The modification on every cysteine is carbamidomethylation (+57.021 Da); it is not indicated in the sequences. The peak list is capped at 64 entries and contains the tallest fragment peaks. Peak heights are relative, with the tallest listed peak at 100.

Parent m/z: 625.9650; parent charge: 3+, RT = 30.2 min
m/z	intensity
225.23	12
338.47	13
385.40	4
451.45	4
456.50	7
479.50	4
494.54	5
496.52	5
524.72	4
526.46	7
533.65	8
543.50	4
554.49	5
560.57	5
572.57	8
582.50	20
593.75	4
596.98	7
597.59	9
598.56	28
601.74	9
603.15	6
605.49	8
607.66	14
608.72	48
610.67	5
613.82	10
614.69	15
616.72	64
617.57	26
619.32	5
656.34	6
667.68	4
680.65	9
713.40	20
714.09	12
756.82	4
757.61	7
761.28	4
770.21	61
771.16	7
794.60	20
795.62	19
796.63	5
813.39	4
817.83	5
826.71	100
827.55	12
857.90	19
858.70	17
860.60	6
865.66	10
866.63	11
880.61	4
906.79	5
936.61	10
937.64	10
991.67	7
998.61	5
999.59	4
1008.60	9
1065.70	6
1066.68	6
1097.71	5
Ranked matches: {"SHLLNCCPHDVLSGTR[Label:13C(6)15N(4)]": "99%"}
Chemical formula: C70[13C]6H124N22[15N]4O25S2
Calculated mass: 1874.8755 Da
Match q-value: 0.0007
Protein match: Putative RNA-binding protein Luc7-like 2 (LUC7L2, Q9Y383)
Species: Homo sapiens
Residues the ladder does not order: S1-H2, P8-V11, L12-R16
Matched peaks:
mz,ion
826.71,y(14)(2+)
770.21,y(13)(2+)
608.72,b(10)-H2O(2+)
713.40,y(12)(2+)
225.23,b(2)
991.67,y(9)
656.34,y(11)(2+)
496.52,y(9)(2+)
451.45,b(4)
543.50,y(5)

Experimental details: Source species: Homo sapiens. Recorded for this sample: strain: HCT116; material: cells; treatment: anti-FLAG immunoprecipitation (iChIP of p16INK4A locus). Digestion was done with trypsin. Measured on LTQ Orbitrap Velos (CID). The fragment scans are low resolution (about ±0.5 m/z).